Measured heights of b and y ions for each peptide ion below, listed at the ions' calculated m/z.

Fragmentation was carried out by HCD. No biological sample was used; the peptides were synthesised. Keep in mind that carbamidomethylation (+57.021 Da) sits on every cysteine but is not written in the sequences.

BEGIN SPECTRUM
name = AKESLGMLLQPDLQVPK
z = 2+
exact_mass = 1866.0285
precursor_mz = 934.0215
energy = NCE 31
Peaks
mz=147.113 int=190 y1
mz=200.139 int=233 b2
mz=244.166 int=999 y2
mz=329.182 int=130 b3
mz=343.234 int=112 y3
mz=416.214 int=65 b4
mz=471.293 int=61 y4
mz=529.298 int=93 b5
mz=536.297 int=35 b10++
mz=584.377 int=139 y5
mz=586.320 int=57 b6
mz=641.365 int=49 y11++
mz=717.360 int=129 b7
mz=796.456 int=514 y7
mz=812.442 int=53 b15++
mz=830.444 int=169 b8
mz=924.515 int=91 y8
mz=943.528 int=163 b9
mz=1037.599 int=175 y9
mz=1071.587 int=285 b10
mz=1150.683 int=115 y10
mz=1281.724 int=48 y11
mz=1283.666 int=36 b12
mz=1338.745 int=171 y12
mz=1396.750 int=37 b13
mz=1451.829 int=36 y13
mz=1524.809 int=39 b14
mz=1538.861 int=27 y14
mz=1623.877 int=63 b15
END SPECTRUM

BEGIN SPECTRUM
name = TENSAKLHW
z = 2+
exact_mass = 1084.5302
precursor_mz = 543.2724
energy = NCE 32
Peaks
mz=205.097 int=329 y1
mz=231.098 int=999 b2
mz=327.690 int=12 y5++
mz=342.156 int=653 y2
mz=345.140 int=118 b3
mz=371.206 int=77 y6++
mz=372.698 int=9 b7++
mz=428.227 int=322 y7++
mz=432.173 int=54 b4
mz=441.227 int=111 b8++
mz=455.240 int=250 y3
mz=492.749 int=180 y8++
mz=503.210 int=44 b5
mz=583.335 int=198 y4
mz=631.305 int=34 b6
mz=654.372 int=285 y5
mz=741.404 int=419 y6
mz=744.389 int=162 b7
mz=855.447 int=932 y7
mz=881.448 int=200 b8
mz=984.490 int=62 y8
END SPECTRUM

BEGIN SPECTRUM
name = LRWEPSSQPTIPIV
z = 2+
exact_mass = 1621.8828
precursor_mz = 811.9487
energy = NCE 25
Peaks
mz=231.170 int=30 y2
mz=270.192 int=11 b2
mz=328.223 int=999 y3
mz=441.307 int=32 y4
mz=492.749 int=37 b8++
mz=541.275 int=11 b9++
mz=585.314 int=76 b4
mz=591.799 int=68 b10++
mz=648.341 int=103 b11++
mz=696.867 int=87 b12++
mz=753.409 int=28 b13++
mz=769.399 int=10 b6
mz=856.431 int=16 b7
mz=984.490 int=197 b8
mz=1038.583 int=15 y10
mz=1182.590 int=64 b10
mz=1295.674 int=841 b11
END SPECTRUM

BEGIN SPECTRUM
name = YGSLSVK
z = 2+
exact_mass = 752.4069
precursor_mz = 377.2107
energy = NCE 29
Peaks
mz=147.113 int=241 y1
mz=221.092 int=182 b2
mz=246.181 int=223 y2
mz=267.168 int=4 y5++
mz=295.679 int=4 y6++
mz=308.124 int=52 b3
mz=333.213 int=313 y3
mz=446.297 int=85 y4
mz=533.329 int=277 y5
mz=590.351 int=999 y6
END SPECTRUM

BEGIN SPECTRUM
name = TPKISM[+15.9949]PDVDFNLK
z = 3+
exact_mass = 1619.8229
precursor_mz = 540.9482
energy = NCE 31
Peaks
mz=147.113 int=207 y1
mz=199.108 int=153 b2
mz=260.197 int=249 y2
mz=261.158 int=12 y4++
mz=264.163 int=12 b5++
mz=327.203 int=97 b3
mz=337.681 int=162 b6++
mz=368.205 int=10 y6++
mz=374.240 int=200 y3
mz=386.207 int=9 b7++
mz=440.287 int=146 b4
mz=443.721 int=232 b8++
mz=474.245 int=651 y8++
mz=493.255 int=10 b9++
mz=521.308 int=595 y4
mz=527.319 int=283 b5
mz=547.763 int=10 y9++
mz=550.768 int=15 b10++
mz=636.335 int=900 y5
mz=674.354 int=752 b6
mz=711.869 int=64 y12++
mz=735.404 int=913 y6
mz=760.395 int=82 y13++
mz=850.430 int=395 y7
mz=886.434 int=144 b8
mz=947.483 int=999 y8
mz=985.502 int=11 b9
mz=1100.529 int=14 b10
END SPECTRUM

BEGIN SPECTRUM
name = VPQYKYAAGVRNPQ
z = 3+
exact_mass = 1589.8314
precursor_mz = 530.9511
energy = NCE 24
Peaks
mz=147.076 int=73 y1
mz=197.128 int=233 b2
mz=244.129 int=278 y2
mz=307.174 int=41 y5++
mz=325.187 int=69 b3
mz=335.685 int=114 y6++
mz=358.172 int=29 y3
mz=371.204 int=132 y7++
mz=390.208 int=28 b6++
mz=406.722 int=40 y8++
mz=425.727 int=148 b7++
mz=461.245 int=219 b8++
mz=488.250 int=110 b4
mz=488.254 int=110 y9++
mz=489.756 int=102 b9++
mz=514.273 int=309 y4
mz=539.290 int=74 b10++
mz=552.301 int=75 y10++
mz=613.342 int=116 y5
mz=616.345 int=67 b5
mz=617.341 int=44 b11++
mz=633.833 int=313 y11++
mz=670.363 int=495 y6
mz=674.362 int=388 b12++
mz=697.862 int=784 y12++
mz=722.888 int=38 b13++
mz=741.400 int=262 y7
mz=746.389 int=999 y13++
mz=779.409 int=30 b6
mz=812.437 int=78 y8
mz=850.446 int=63 b7
mz=921.483 int=34 b8
mz=975.501 int=43 y9
mz=978.504 int=27 b9
mz=1103.596 int=9 y10
END SPECTRUM

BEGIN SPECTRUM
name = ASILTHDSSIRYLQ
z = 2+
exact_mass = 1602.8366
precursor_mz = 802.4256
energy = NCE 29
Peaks
mz=147.076 int=263 y1
mz=159.076 int=72 b2
mz=260.160 int=87 y2
mz=272.160 int=646 b3
mz=385.245 int=267 b4
mz=423.224 int=39 y3
mz=486.292 int=161 b5
mz=559.783 int=980 y9++
mz=579.325 int=230 y4
mz=591.317 int=215 b11++
mz=610.307 int=752 y10++
mz=623.351 int=124 b6
mz=666.849 int=567 y11++
mz=672.849 int=368 b12++
mz=692.409 int=92 y5
mz=723.391 int=282 y12++
mz=729.391 int=690 b13++
mz=738.378 int=310 b7
mz=766.907 int=145 y13++
mz=779.441 int=183 y6
mz=825.410 int=56 b8
mz=866.473 int=656 y7
mz=912.442 int=40 b9
mz=981.500 int=950 y8
mz=1025.526 int=25 b10
mz=1118.559 int=999 y9
mz=1181.627 int=41 b11
mz=1219.607 int=967 y10
mz=1332.691 int=257 y11
mz=1344.691 int=21 b12
mz=1445.775 int=15 y12
mz=1457.775 int=66 b13
END SPECTRUM

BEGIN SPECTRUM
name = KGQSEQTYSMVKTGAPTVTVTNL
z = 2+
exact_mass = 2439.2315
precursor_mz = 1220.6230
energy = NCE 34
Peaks
mz=186.124 int=87 b2
mz=246.145 int=331 y2
mz=314.182 int=307 b3
mz=347.193 int=465 y3
mz=401.214 int=193 b4
mz=446.261 int=76 y4
mz=530.257 int=472 b5
mz=646.377 int=51 y6
mz=658.315 int=555 b6
mz=734.859 int=140 b13++
mz=759.363 int=469 b7
mz=763.369 int=95 b14++
mz=798.888 int=210 b15++
mz=844.477 int=468 y8
mz=847.414 int=49 b16++
mz=897.938 int=123 b17++
mz=915.515 int=49 y9
mz=922.427 int=673 b8
mz=947.472 int=279 b18++
mz=972.536 int=94 y10
mz=997.996 int=240 b19++
mz=1009.458 int=346 b9
mz=1047.530 int=273 b20++
mz=1073.584 int=68 y11
mz=1098.054 int=91 b21++
mz=1140.499 int=508 b10
mz=1155.076 int=172 b22++
mz=1156.576 int=79 y22++
mz=1201.679 int=201 y12
mz=1239.567 int=999 b11
mz=1367.662 int=175 b12
mz=1468.710 int=72 b13
END SPECTRUM

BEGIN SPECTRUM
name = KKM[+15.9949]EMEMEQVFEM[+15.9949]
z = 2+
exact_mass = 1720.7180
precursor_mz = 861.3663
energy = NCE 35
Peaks
mz=166.053 int=999 y1
mz=257.197 int=57 b2
mz=295.096 int=253 y2
mz=442.164 int=180 y3
mz=462.703 int=27 b7++
mz=527.224 int=47 b8++
mz=541.233 int=31 y4
mz=591.254 int=156 b9++
mz=640.788 int=47 b10++
mz=664.316 int=54 b5
mz=669.291 int=29 y5
mz=793.358 int=94 b6
mz=924.399 int=45 b7
mz=1053.441 int=86 b8
mz=1181.500 int=56 b9
END SPECTRUM

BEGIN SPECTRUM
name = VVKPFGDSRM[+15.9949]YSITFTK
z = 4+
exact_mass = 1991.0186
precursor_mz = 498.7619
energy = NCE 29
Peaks
mz=147.113 int=193 y1
mz=199.144 int=98 b2
mz=248.160 int=160 y2
mz=248.642 int=25 y4++
mz=378.531 int=23 b10+++
mz=395.229 int=146 y3
mz=461.896 int=67 b12+++
mz=496.277 int=348 y4
mz=555.936 int=273 y14+++
mz=567.292 int=55 b10++
mz=571.360 int=57 b5
mz=598.635 int=486 y15+++
mz=609.361 int=90 y5
mz=625.316 int=176 y10++
mz=631.657 int=125 y16+++
mz=648.824 int=88 b11++
mz=682.829 int=77 y11++
mz=692.340 int=132 b12++
mz=696.393 int=42 y6
mz=711.340 int=162 y12++
mz=743.409 int=25 b7
mz=748.882 int=36 b13++
mz=784.874 int=76 y13++
mz=833.401 int=999 y14++
END SPECTRUM

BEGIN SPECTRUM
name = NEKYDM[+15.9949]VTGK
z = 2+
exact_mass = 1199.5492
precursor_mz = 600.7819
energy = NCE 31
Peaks
mz=147.113 int=148 y1
mz=204.134 int=424 y2
mz=244.093 int=337 b2
mz=305.182 int=453 y3
mz=372.188 int=62 b3
mz=399.160 int=33 b6++
mz=404.250 int=105 y4
mz=415.192 int=10 y7++
mz=479.239 int=569 y8++
mz=499.218 int=34 b8++
mz=527.729 int=10 b9++
mz=535.251 int=208 b4
mz=543.760 int=218 y9++
mz=551.286 int=229 y5
mz=650.278 int=134 b5
mz=666.313 int=356 y6
mz=797.313 int=75 b6
mz=829.376 int=999 y7
mz=896.382 int=73 b7
mz=957.471 int=476 y8
mz=997.430 int=54 b8
mz=1054.451 int=26 b9
mz=1086.514 int=33 y9
END SPECTRUM

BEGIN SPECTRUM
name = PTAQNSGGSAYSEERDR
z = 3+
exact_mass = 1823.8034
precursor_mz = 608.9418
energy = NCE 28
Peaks
mz=175.119 int=112 y1
mz=199.108 int=335 b2
mz=223.627 int=40 y3++
mz=270.145 int=83 b3
mz=288.148 int=40 y4++
mz=290.146 int=4 y2
mz=352.670 int=4 y5++
mz=398.203 int=100 b4
mz=446.247 int=6 y3
mz=477.717 int=12 y7++
mz=512.246 int=37 b5
mz=513.236 int=40 y8++
mz=556.752 int=14 y9++
mz=575.290 int=9 y4
mz=585.263 int=56 y10++
mz=599.278 int=25 b6
mz=613.773 int=278 y11++
mz=657.289 int=314 y12++
mz=714.311 int=530 y13++
mz=768.340 int=4 b15++
mz=778.340 int=346 y14++
mz=791.364 int=5 y6
mz=813.859 int=999 y15++
mz=825.853 int=68 b16++
mz=864.383 int=538 y16++
mz=871.390 int=10 b10
END SPECTRUM

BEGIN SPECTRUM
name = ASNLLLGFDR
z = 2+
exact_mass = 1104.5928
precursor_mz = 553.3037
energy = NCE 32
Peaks
mz=159.076 int=50 b2
mz=175.119 int=183 y1
mz=273.119 int=350 b3
mz=290.146 int=37 y2
mz=386.203 int=206 b4
mz=437.214 int=59 y3
mz=494.236 int=758 y4
mz=499.287 int=82 b5
mz=607.320 int=999 y5
mz=612.372 int=16 b6
mz=720.404 int=782 y6
mz=833.488 int=176 y7
mz=947.531 int=91 y8
mz=1034.563 int=13 y9
END SPECTRUM